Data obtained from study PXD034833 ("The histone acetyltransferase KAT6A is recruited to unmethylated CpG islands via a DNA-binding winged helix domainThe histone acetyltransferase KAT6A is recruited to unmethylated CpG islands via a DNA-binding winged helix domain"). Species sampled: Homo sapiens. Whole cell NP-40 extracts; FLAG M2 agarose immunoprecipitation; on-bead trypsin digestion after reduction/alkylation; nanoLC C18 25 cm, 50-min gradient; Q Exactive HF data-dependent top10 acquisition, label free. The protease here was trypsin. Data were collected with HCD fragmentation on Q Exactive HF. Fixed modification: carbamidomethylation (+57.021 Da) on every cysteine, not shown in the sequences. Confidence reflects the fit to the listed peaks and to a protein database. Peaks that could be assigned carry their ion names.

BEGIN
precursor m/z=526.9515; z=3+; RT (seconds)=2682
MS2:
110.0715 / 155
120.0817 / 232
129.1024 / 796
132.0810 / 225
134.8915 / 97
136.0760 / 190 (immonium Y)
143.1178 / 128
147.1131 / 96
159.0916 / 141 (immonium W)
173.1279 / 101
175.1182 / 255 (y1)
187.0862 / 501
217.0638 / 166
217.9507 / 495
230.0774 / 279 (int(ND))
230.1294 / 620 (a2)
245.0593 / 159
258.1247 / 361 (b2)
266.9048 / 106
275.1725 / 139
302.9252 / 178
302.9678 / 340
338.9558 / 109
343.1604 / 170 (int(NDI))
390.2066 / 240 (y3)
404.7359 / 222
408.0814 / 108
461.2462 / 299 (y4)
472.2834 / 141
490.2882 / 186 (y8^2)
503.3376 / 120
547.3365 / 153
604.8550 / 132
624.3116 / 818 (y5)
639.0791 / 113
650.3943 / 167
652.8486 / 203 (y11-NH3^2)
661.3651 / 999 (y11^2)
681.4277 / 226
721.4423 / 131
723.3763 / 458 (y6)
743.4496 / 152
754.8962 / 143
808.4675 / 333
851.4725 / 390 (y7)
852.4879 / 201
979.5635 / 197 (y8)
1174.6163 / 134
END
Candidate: AWNDIKKVYASQR (confidence 0.99)
Modifications: none | Chemical formula: C71H111N21O20 | Mass error: +0.8 ppm